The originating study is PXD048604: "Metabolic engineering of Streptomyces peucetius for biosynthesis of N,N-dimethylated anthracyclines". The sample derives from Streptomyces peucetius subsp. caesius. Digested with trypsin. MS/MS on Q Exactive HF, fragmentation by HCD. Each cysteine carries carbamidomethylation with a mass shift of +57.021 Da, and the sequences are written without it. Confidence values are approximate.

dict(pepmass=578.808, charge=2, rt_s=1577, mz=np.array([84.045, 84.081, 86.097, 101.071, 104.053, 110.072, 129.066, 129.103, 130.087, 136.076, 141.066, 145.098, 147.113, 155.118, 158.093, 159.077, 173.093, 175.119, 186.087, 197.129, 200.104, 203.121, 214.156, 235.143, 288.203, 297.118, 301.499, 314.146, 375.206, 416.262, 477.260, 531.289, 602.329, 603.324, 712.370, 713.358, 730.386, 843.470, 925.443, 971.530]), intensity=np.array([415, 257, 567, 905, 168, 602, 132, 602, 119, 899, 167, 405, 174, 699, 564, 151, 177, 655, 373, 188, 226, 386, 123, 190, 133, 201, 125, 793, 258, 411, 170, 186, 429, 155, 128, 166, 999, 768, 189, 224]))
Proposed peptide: NAQIQADQLR
Probability: 0.70
Alternative assignments: NAQLQADQLR [0.25]
Observed mass: 1155.601 Da
Explained peaks (top candidate):
175.119 → y1
288.203 → y2
416.262 → y3
531.289 → y4
602.329 → y5
730.386 → y6
843.470 → y7
971.530 → y8
186.087 → b2
314.146 → b3
712.370 → y6-18
713.358 → y6-17
477.260 → y8-18^2
297.118 → b3-17
158.093 → a2
200.104 → internal-AQ
84.045 → imm. Q-17
86.097 → imm. L/I
101.071 → imm. Q